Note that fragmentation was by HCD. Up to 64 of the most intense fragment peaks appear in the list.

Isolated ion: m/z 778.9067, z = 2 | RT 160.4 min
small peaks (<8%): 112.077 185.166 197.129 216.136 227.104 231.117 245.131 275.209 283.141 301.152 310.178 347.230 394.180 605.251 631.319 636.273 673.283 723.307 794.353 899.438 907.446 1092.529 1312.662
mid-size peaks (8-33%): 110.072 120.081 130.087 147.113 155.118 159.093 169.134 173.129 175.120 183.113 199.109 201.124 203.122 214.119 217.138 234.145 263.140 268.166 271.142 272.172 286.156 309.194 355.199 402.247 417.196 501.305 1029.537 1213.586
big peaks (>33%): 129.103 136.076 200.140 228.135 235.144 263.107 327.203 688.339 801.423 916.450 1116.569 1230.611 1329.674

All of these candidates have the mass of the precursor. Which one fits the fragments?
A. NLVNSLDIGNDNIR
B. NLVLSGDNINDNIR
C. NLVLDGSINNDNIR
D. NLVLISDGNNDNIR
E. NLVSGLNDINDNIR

A fits best. The counts of b and y ions that match are 12 for A, 7 for B, 7 for C, 7 for D and 7 for E.

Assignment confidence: very high
Labelled peaks: 173.129 -> int(SL-CO) | 175.120 -> y1 | 183.113 -> int(SL-H2O) | 200.140 -> a2 | 201.124 -> int(SL) | 214.119 -> int(VN) | 228.135 -> b2 | 283.141 -> int(VNS-H2O) | 301.152 -> int(VNS) | 309.194 -> b3-H2O | 310.178 -> b3-NH3 | 327.203 -> b3 | 402.247 -> y3 | 631.319 -> y5 | 688.339 -> y6 | 801.423 -> y7 | 916.450 -> y8 | 1029.537 -> y9 | 1116.569 -> y10 | 1213.586 -> y11-NH3 | 1230.611 -> y11 | 1312.662 -> y12-NH3 | 1329.674 -> y12